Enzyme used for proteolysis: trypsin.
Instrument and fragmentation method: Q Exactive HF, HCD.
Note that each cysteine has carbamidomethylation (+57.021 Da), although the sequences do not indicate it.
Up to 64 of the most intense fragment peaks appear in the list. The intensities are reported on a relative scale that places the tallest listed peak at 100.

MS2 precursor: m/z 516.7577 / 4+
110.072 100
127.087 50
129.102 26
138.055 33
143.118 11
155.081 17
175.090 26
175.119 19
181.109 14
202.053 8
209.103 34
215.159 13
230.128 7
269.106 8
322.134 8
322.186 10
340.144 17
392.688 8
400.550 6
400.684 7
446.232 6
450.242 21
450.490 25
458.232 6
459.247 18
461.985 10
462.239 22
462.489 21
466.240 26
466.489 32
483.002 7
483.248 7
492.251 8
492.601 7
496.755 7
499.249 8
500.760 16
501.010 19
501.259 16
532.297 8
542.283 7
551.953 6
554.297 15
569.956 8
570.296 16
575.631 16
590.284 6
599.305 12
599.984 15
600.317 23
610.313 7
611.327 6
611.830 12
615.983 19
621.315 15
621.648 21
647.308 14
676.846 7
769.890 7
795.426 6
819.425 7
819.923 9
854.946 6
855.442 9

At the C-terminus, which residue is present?
Arginine, written R.

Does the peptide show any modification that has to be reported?
Yes. Modification(s): oxidation on M2.

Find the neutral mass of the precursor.
From (m/z − 1.00728) × 4 we get 2063.002 Da.

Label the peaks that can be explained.
- imm H, 110.072
- y15++++, 462.239
- y15++++ isotope, 462.489
- y15+++, 615.983
- y1, 175.119
- p-CH4SO++++ isotope, 501.010
- y3, 459.247
- b2-CH4SO, 155.081
- p-CH4SO++++, 500.760
- p-CH4SO++++ 2nd isotope, 501.259
- y14+++, 570.296
- b6-H2O, 621.315
- y5, 647.308
- y2, 322.186
- y14++ isotope, 855.442
- y13++ isotope, 819.923
- b13+++, 492.251
- y6++, 392.688
- y12++, 769.890
- y13++, 819.425
- y3++, 230.128
- y14++, 854.946
- y4, 590.284

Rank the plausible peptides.
AM[Oxidation]HAVIDRQKNHGMHFR (0.99)